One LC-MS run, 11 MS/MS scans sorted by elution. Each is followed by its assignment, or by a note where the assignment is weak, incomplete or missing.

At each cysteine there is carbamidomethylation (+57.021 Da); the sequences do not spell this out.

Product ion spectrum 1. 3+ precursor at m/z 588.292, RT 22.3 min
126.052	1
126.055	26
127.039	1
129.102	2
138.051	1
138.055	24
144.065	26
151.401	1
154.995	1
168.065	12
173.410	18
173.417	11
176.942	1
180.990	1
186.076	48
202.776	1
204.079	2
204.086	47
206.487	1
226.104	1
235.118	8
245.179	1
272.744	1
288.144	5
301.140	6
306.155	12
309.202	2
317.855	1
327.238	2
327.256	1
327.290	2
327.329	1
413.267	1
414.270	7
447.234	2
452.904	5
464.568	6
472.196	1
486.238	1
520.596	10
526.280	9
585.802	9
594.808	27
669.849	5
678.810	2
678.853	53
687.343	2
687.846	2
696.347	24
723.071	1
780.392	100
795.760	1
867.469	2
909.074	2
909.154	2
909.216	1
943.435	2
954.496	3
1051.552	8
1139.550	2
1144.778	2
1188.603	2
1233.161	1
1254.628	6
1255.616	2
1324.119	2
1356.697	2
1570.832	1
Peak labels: 414.27 -> y4, 867.47 -> y8, 954.50 -> y9 +S, 1051.55 -> y10 +P, 526.28 -> y10 2+, 1188.60 -> y11 +H, 594.81 -> y11 2+, 306.16 -> b3 +APH, 943.44 -> b9, 1139.55 -> b11 +PV, 129.10 -> y1-H2O, 585.80 -> y11-H2O 2+, 288.14 -> b3-H2O, 138.06 -> ox HexNAc fragment, 144.07 -> ox HexNAc fragment, 168.07 -> ox HexNAc-2H2O, 186.08 -> ox HexNAc-H2O, 204.09 -> ox HexNAc, 452.90 -> Y0 3+, 520.60 -> Y1 3+, 678.85 -> Y0 2+, 780.39 -> Y1 2+, 1356.70 -> Y0, 235.12 -> int(PH)
Suggested sequence: APHPSHTSQPVAK + O-linked sugar of composition HexNAc2 (+406.159 Da) (site open)
Probability correct: 90%
Alternatives: n/a

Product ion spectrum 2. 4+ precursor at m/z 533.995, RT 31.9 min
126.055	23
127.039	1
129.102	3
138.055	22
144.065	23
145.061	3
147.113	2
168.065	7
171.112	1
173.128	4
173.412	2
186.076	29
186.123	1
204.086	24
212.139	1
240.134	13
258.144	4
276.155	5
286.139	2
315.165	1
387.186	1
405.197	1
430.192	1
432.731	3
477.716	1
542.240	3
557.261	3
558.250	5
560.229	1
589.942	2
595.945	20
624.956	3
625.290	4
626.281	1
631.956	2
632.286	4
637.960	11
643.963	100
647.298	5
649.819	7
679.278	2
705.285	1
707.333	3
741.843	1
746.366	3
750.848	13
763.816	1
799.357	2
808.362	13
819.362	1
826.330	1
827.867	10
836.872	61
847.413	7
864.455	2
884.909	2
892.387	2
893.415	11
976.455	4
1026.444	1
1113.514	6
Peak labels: 147.11 -> y1 +K, 276.16 -> y2 +E, 405.20 -> y3 +E, 647.30 -> y5 +NQ, 746.37 -> y6 +V, 847.41 -> y7 +T, 976.46 -> y8 +E, 1113.51 -> y9 +H, 557.26 -> y9 2+, 649.82 -> y11 2+ +GK, 707.33 -> y12 2+ +D, 750.85 -> y13 2+ +S, 808.36 -> y14 2+ +D, 836.87 -> y15 2+ +G, 558.25 -> y15 3+, 893.42 -> y16 2+ +L, 595.95 -> y16 3+, 624.96 -> y17 3+ +S, 145.06 -> b2 +GS, 258.14 -> b3 +L, 315.17 -> b4 +G, 430.19 -> b5 +D, 477.72 -> b10 2+, 542.24 -> b11 2+ +E, 827.87 -> b16 2+, 892.39 -> b17 2+ +E, 129.10 -> y1-H2O, 387.19 -> y3-H2O, 741.84 -> y13-H2O 2+, 884.91 -> y16-NH3 2+, 240.13 -> b3-H2O, 799.36 -> b9-H2O, 819.36 -> b16-NH3 2+, 138.06 -> ox HexNAc fragment, 144.07 -> ox HexNAc fragment, 168.07 -> ox HexNAc-2H2O, 186.08 -> ox HexNAc-H2O, 204.09 -> ox HexNAc, 643.96 -> Y0 3+, 171.11 -> int(LG), 186.12 -> int(GK), 286.14 -> int(LGD), 625.29 -> y17 3+ M+1
Suggested sequence: GSLGDSDGKHETVNQEEK, carrying O-linked sugar of composition HexNAc1 (+203.079 Da) at an undetermined site
Probability correct: 90%
Alternatives: n/a

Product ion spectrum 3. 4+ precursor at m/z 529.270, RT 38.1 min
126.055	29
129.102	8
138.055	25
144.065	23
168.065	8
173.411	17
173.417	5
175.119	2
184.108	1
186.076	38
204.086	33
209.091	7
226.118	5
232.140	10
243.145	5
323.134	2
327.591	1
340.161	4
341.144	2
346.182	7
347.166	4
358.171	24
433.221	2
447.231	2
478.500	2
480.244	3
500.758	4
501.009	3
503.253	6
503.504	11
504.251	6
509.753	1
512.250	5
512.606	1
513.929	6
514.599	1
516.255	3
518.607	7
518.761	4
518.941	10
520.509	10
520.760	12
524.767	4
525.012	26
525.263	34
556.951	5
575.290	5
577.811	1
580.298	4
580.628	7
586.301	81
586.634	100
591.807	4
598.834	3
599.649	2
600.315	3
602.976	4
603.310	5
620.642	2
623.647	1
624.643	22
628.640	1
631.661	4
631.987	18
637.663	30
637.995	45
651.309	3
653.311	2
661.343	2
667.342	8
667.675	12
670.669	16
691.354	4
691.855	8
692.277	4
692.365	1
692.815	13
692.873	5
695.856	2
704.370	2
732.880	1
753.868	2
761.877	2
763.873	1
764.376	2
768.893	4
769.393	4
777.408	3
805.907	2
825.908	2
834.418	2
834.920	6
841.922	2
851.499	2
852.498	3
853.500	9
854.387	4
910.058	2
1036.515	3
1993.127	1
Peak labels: 175.12 -> y1 +R, 232.14 -> y2 +G, 346.18 -> y3 +N, 447.23 -> y4 +T, 504.25 -> y5 +G, 575.29 -> y6 +A, 777.41 -> y14 2+, 518.61 -> y14 3+, 834.92 -> y15 2+ +D, 556.95 -> y15 3+, 599.65 -> y16 3+ +K, 243.15 -> b2 +NK, 358.17 -> b3 +D, 704.37 -> b12 2+, 732.88 -> b13 2+ +G, 768.89 -> y14-NH3 2+, 226.12 -> b2-NH3, 340.16 -> b3-H2O, 341.14 -> b3-NH3, 695.86 -> b12-NH3 2+, 138.06 -> ox HexNAc fragment, 144.07 -> ox HexNAc fragment, 168.07 -> ox HexNAc-2H2O, 186.08 -> ox HexNAc-H2O, 204.09 -> ox HexNAc, 478.50 -> Y0 4+, 637.66 -> Y0 3+, 518.94 -> y14 3+ M+1, 638.00 -> Y0 3+ M+1, 769.39 -> y14-NH3 2+ M+1
Suggested sequence: NKDPTRRPELEAGTNGR and O-linked sugar of composition HexNAc1 (+203.079 Da), position not fixed by the fragments
Probability correct: 90%
Alternatives: n/a

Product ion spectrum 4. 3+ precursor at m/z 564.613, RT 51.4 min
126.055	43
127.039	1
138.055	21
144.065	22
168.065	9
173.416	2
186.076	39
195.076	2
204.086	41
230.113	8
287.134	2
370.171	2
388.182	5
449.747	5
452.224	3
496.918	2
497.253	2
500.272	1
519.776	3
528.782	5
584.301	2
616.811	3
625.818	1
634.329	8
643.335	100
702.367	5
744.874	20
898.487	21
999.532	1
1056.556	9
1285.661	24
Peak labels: 452.22 -> y3 +NYR, 702.37 -> y5 +HL, 898.49 -> y7 +PV, 449.75 -> y7 2+, 999.53 -> y8 +T, 500.27 -> y8 2+, 1056.56 -> y9 +G, 528.78 -> y9 2+, 230.11 -> b2 +TQ, 287.13 -> b3 +G, 388.18 -> b4 +T, 584.30 -> b6 +PV, 519.78 -> y9-H2O 2+, 370.17 -> b4-H2O, 138.06 -> ox HexNAc fragment, 144.07 -> ox HexNAc fragment, 168.07 -> ox HexNAc-2H2O, 186.08 -> ox HexNAc-H2O, 204.09 -> ox HexNAc, 496.92 -> Y1 3+, 643.34 -> Y0 2+, 744.87 -> Y1 2+, 1285.66 -> Y0, 497.25 -> Y1 3+ M+1
Suggested sequence: TQGTPVHLNYR with O-linked sugar of composition HexNAc2 (+406.159 Da); the site is not settled
Probability correct: 90%
Alternatives: n/a

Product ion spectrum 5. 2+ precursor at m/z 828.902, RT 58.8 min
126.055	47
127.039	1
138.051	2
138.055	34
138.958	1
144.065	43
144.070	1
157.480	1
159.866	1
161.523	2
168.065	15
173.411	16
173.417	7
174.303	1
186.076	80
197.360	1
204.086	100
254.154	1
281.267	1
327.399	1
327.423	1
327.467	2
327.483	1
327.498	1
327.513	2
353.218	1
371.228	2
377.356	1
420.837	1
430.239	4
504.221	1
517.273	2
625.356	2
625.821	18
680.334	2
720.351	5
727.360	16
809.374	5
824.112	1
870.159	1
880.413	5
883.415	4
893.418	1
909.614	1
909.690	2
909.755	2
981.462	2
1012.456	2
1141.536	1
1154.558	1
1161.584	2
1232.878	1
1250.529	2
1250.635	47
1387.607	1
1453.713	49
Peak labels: 430.24 -> y4, 517.27 -> y5 +S, 680.33 -> y6 +Y, 809.37 -> y7 +E, 880.41 -> y8 +A, 981.46 -> y9 +T, 371.23 -> b4, 353.22 -> b4-H2O, 138.06 -> ox HexNAc fragment, 144.07 -> ox HexNAc fragment, 168.07 -> ox HexNAc-2H2O, 186.08 -> ox HexNAc-H2O, 204.09 -> ox HexNAc, 625.82 -> Y0 2+, 727.36 -> Y1 2+, 1250.64 -> Y0, 1453.71 -> Y1
Suggested sequence: LGVTAEYSPASR and O-linked sugar of composition HexNAc2 (+406.159 Da), position not fixed by the fragments
Probability correct: 90%
Alternatives: n/a

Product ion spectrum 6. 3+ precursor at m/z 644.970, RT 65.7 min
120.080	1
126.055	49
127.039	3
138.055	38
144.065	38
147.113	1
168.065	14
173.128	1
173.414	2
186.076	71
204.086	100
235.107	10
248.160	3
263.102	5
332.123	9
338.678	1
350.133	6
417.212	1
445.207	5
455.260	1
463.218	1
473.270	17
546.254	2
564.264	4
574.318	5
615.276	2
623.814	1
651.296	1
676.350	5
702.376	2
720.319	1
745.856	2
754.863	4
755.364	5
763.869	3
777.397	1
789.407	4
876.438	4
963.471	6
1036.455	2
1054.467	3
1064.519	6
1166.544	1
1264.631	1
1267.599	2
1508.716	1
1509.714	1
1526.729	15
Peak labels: 147.11 -> y1 +K, 248.16 -> y2 +T, 473.27 -> y5 +PGA, 574.32 -> y6 +T, 702.38 -> y7 +Q, 789.41 -> y8 +S, 876.44 -> y9 +S, 963.47 -> y10 +S, 1064.52 -> y11 +T, 1264.63 -> y13 +SL, 263.10 -> b2 +DF, 350.13 -> b3 +S, 463.22 -> b4 +L, 564.26 -> b5 +T, 651.30 -> b6 +S, 1054.47 -> b10, 455.26 -> y5-H2O, 623.81 -> y13-H2O 2+, 332.12 -> b3-H2O, 445.21 -> b4-H2O, 546.25 -> b5-H2O, 720.32 -> b7-H2O, 1036.46 -> b10-H2O, 235.11 -> a2, 138.06 -> ox HexNAc fragment, 144.07 -> ox HexNAc fragment, 168.07 -> ox HexNAc-2H2O, 186.08 -> ox HexNAc-H2O, 204.09 -> ox HexNAc, 763.87 -> Y0 2+, 1526.73 -> Y0, 120.08 -> imm(F)
Suggested sequence: DFSLTSSSQTPGATK with O-linked sugar of composition HexNAc2 (+406.159 Da); the site is not settled
Probability correct: 90%
Alternatives: n/a

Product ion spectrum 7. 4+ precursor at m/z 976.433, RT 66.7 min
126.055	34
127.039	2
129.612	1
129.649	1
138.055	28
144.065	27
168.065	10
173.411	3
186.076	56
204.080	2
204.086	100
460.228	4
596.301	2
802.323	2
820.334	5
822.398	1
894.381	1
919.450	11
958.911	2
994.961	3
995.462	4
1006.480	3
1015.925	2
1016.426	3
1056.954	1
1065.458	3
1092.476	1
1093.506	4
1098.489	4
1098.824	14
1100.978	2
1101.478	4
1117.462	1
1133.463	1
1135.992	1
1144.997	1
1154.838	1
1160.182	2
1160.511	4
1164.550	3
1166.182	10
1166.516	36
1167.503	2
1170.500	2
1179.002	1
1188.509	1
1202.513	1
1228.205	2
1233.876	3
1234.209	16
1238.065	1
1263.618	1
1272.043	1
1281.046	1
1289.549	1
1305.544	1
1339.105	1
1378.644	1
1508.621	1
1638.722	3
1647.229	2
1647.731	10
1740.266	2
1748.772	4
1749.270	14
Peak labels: 596.30 -> y5, 822.40 -> y7 +PE, 919.45 -> y8 +P, 460.23 -> y8 2+, 1006.48 -> y9 +S, 1093.51 -> y10 +S, 1164.55 -> y11 +A, 1263.62 -> y12 +V, 1378.64 -> y13 +D, 994.96 -> y19 2+, 820.33 -> b7, 1133.46 -> b10 +PTD, 1305.54 -> b12 +TA, 894.38 -> b17 2+, 1015.93 -> b19 2+ +QD, 1065.46 -> b20 2+ +V, 1100.98 -> b21 2+ +A, 802.32 -> b7-H2O, 1056.95 -> b20-NH3 2+, 1179.00 -> b23-H2O 2+, 138.06 -> ox HexNAc fragment, 144.07 -> ox HexNAc fragment, 168.07 -> ox HexNAc-2H2O, 186.08 -> ox HexNAc-H2O, 204.09 -> ox HexNAc, 1098.49 -> Y0 3+, 1166.18 -> Y1 3+, 1647.23 -> Y0 2+, 1748.77 -> Y1 2+, 995.46 -> y19 2+ M+1, 1016.43 -> b19 2+ M+1, 1098.82 -> Y0 3+ M+1, 1101.48 -> b21 2+ M+1, 1166.52 -> Y1 3+ M+1, 1749.27 -> Y1 2+ M+1
Suggested sequence: EFHHGPDPTDTAPGEQAQDVASSPPESSFQK plus O-linked sugar of composition HexNAc3 (+609.238 Da), site not determined
Probability correct: 90%
Alternatives: n/a

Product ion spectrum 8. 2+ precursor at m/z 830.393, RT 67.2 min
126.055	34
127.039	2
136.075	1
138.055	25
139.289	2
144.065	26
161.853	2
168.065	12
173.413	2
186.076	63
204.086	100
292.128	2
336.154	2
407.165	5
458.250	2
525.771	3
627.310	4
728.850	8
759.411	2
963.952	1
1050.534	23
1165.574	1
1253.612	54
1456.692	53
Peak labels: -
Suggested sequence: no confident match

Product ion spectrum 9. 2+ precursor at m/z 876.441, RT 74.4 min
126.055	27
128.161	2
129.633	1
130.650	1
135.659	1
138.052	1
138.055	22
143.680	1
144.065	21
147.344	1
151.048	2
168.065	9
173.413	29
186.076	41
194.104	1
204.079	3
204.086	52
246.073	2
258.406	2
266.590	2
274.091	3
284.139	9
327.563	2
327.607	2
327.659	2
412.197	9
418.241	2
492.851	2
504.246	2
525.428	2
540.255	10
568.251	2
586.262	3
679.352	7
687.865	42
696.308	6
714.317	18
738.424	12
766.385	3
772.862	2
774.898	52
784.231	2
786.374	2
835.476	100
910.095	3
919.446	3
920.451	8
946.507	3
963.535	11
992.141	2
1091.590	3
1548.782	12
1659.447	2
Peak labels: 738.42 -> y6, 835.48 -> y7 +P, 418.24 -> y7 2+, 963.54 -> y8 +Q, 1091.59 -> y9 +Q, 687.87 -> y11 2+ +PW, 586.26 -> b5, 714.32 -> b6 +Q, 946.51 -> y8-NH3, 679.35 -> y11-NH3 2+, 568.25 -> b5-H2O, 696.31 -> b6-H2O, 138.06 -> ox HexNAc fragment, 144.07 -> ox HexNAc fragment, 168.07 -> ox HexNAc-2H2O, 186.08 -> ox HexNAc-H2O, 204.09 -> ox HexNAc, 774.90 -> Y0 2+, 1548.78 -> Y0, 284.14 -> int(PW), 412.20 -> int(PWQ), 540.26 -> int(PWQQ)
Suggested sequence: SSPWQQPPPLQQR, carrying O-linked sugar of composition HexNAc1 (+203.079 Da) at an undetermined site
Probability correct: 90%
Alternatives: n/a

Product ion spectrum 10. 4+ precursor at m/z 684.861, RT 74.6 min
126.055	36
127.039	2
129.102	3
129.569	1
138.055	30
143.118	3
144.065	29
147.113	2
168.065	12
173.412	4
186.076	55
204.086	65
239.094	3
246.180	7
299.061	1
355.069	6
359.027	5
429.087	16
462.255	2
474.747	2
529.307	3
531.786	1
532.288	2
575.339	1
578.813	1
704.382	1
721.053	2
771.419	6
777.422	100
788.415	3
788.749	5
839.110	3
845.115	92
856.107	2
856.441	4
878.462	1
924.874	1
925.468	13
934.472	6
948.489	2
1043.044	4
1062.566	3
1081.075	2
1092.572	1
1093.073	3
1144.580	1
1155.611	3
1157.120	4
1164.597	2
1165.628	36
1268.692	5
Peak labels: 147.11 -> y1 +K, 246.18 -> y2 +V, 462.26 -> y4 +SE, 575.34 -> y5 +I, 704.38 -> y6 +E, 934.47 -> y8 +TE, 1062.57 -> y9 +K, 531.79 -> y9 2+, 529.31 -> b5, 1155.61 -> b12, 1268.69 -> b13 +I, 878.46 -> b17 2+, 1043.04 -> b20 2+ +ISE, 1092.57 -> b21 2+ +V, 129.10 -> y1-H2O, 143.12 -> a2, 138.06 -> ox HexNAc fragment, 144.07 -> ox HexNAc fragment, 168.07 -> ox HexNAc-2H2O, 186.08 -> ox HexNAc-H2O, 204.09 -> ox HexNAc, 777.42 -> Y0 3+, 845.12 -> Y1 3+, 1165.63 -> Y0 2+, 532.29 -> y9 2+ M+1, 1093.07 -> b21 2+ M+1
Suggested sequence: GLTTRPGSGLTNIKTEEISEVK plus O-linked sugar of composition HexNAc2 (+406.159 Da), site not determined
Probability correct: 90%
Alternatives: n/a

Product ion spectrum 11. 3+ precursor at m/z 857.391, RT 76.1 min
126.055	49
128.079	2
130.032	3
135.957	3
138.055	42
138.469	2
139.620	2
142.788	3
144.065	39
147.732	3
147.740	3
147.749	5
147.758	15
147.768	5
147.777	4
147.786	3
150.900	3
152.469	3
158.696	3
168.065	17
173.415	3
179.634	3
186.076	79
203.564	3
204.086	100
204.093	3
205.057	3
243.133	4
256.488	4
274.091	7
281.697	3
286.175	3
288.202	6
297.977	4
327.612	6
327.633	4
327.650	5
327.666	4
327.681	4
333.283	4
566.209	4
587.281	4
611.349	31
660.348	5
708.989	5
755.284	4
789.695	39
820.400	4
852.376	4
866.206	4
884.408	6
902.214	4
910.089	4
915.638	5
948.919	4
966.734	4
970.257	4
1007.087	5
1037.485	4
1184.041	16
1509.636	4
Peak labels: -
Suggested sequence: unassigned

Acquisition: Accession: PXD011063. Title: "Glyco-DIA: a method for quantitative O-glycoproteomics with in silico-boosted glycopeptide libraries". The sample originates from Homo sapiens. Proteolysis was carried out with trypsin. MS/MS on Orbitrap Fusion, fragmentation by HCD.